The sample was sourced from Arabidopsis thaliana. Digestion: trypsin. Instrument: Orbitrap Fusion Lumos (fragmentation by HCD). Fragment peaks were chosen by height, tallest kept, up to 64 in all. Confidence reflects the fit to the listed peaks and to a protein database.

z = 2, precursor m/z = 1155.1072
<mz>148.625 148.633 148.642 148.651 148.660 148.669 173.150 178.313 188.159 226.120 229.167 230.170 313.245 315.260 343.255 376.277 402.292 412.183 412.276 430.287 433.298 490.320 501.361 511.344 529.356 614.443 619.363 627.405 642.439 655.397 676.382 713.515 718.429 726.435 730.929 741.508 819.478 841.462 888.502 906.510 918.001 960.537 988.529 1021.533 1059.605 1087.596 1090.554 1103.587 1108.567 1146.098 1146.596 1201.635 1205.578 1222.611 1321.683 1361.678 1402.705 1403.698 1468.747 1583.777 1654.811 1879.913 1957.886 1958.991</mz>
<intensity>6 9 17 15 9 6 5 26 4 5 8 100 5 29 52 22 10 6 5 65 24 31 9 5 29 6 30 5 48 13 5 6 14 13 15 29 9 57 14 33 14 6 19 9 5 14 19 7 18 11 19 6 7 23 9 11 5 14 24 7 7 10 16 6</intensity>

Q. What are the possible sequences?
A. {"(tmt)-ISPQADFVNSDSTVENK(tmt)": "99%"}

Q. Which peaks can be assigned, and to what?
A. 226.120 (int PQ), 230.170 (whole tag), 315.260 (a1), 343.255 (b1), 376.277 (y1), 402.292 (a2), 412.183 (int PQAD), 412.276 (b2-H2O), 430.287 (b2), 490.320 (y2), 619.363 (y3), 627.405 (a4), 655.397 (b4), 718.429 (y4), 726.435 (b5), 819.478 (y5), 841.462 (b6), 888.502 (y6-H2O), 906.510 (y6), 960.537 (a7), 988.529 (b7), 1021.533 (y7), 1059.605 (a8), 1087.596 (b8), 1090.554 (y8-H2O), 1108.567 (y8), 1146.098 (precursor-H2O²⁺), 1146.596 (precursor-NH3²⁺), 1201.635 (b9), 1205.578 (y9-NH3), 1222.611 (y9), 1321.683 (y10), 1403.698 (b11), 1468.747 (y11), 1583.777 (y12), 1654.811 (y13), 1879.913 (y15)

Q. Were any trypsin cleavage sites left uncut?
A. Count: 0.

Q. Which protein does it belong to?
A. Protein IQ-DOMAIN 32 (IQD32, Q9FXI5), residues 368 to 384 (not unique: other genes encoding it, 2).

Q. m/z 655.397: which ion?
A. The peak at m/z 655.397 is assigned to b4, which represents the first 4 residues (ISPQ), charge 1+.

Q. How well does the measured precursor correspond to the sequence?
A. With a calculated m/z of 1155.1049, the error comes to +2.0 ppm.